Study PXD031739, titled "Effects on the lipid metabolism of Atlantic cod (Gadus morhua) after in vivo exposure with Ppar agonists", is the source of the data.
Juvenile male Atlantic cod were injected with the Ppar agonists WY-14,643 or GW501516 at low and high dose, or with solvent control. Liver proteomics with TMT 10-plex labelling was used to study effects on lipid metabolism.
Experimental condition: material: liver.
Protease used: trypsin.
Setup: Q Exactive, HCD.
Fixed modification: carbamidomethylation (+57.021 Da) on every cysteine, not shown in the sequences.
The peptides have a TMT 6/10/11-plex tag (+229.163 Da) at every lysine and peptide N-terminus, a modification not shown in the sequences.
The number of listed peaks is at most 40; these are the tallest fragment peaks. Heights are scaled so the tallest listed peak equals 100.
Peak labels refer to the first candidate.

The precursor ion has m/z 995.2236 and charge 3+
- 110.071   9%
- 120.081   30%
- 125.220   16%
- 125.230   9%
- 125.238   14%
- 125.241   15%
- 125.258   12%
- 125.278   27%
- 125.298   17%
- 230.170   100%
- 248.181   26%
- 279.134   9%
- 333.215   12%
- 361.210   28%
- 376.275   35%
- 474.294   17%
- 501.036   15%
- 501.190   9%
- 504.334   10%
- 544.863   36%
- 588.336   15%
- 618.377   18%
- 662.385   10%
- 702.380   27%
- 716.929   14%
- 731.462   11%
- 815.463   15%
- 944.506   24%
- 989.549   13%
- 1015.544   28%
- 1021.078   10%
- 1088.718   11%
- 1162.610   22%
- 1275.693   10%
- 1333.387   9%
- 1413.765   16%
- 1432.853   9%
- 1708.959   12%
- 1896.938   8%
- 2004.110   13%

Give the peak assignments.
y1 +K 376.275 | y2 +Q 504.334 | y3 +N 618.377 | y4 +L 731.462 | y5 +K 1088.718 | y5 2+ 544.863 | y8 +TQD 1432.853 | y8 2+ 716.929 | y10 +FE 1708.959 | b1 +M 361.210 | b2 +L 474.294 | b3 +N 588.336 | b4 +N 702.380 | b5 +L 815.463 | b6 +E 944.506 | b7 +A 1015.544 | b8 +F 1162.610 | b9 +I 1275.693 | a1 333.215 | precursor-NH3 3+ 989.549 | F immonium 120.081 | intact tag 230.170

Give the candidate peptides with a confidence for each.
- MLNNLEAFIFETQDKLNQK, 99%